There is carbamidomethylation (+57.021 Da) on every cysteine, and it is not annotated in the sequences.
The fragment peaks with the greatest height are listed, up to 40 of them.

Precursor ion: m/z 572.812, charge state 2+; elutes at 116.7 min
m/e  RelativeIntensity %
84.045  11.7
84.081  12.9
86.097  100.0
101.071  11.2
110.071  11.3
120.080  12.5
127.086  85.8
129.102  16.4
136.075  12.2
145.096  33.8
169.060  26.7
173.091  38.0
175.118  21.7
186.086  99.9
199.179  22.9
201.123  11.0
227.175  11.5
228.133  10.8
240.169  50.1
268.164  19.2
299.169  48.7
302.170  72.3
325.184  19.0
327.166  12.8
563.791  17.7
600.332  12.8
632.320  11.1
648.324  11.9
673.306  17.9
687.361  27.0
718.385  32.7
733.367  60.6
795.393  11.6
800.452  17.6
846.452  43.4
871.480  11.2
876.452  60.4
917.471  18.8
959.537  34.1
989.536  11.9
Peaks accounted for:
632.320 → y6
733.367 → y7 +T
846.452 → y8 +I
959.537 → y9 +L
186.086 → b2 +GQ
299.169 → b3 +L
129.102 → y1-18
169.060 → b2-17
84.045 → imm. E-18
84.081 → imm. K-17
86.097 → imm. L/I
101.071 → imm. Q
Best match: GQLITEDAGLK, probability 0.90
Mods: none
Molecular formula: C49H85N13O18
Monoisotopic mass: 1143.6136 Da
Share of listed intensity explained: 41%
Backbone bonds with an ion: 4 of 10
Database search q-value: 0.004
Measured neutral mass: 1143.609 Da
Residues the ladder does not order: G1-Q2, E6-K11

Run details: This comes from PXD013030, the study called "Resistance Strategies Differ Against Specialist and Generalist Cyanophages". Sample details: organism: Synechococcus; treatment: cyanophage infection. Proteolytic enzyme: trypsin. The spectra come from Q Exactive, and fragmentation was by HCD.